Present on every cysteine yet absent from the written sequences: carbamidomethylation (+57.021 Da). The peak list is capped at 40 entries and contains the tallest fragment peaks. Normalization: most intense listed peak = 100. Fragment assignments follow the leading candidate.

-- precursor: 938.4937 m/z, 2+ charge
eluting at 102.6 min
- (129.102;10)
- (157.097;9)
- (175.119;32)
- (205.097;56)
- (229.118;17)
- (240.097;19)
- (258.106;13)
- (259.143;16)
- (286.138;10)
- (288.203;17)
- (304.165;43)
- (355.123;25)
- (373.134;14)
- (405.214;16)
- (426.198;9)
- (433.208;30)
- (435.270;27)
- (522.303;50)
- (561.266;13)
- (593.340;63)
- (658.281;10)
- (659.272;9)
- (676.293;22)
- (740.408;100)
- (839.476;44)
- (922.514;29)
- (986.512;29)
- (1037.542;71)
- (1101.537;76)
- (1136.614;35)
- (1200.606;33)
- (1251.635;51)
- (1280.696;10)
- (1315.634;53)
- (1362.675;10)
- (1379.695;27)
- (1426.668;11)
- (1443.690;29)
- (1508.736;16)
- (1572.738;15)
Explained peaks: no ion series assigned
Interpretation: no confident match
Measured neutral mass: 1874.973 Da

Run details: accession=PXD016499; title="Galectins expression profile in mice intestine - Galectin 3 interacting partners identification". The specimen is from Mus musculus. The sample: strain: C57BL/6; material: jejunum enterocytes. enzyme=trypsin. Precursor fragmentation: HCD.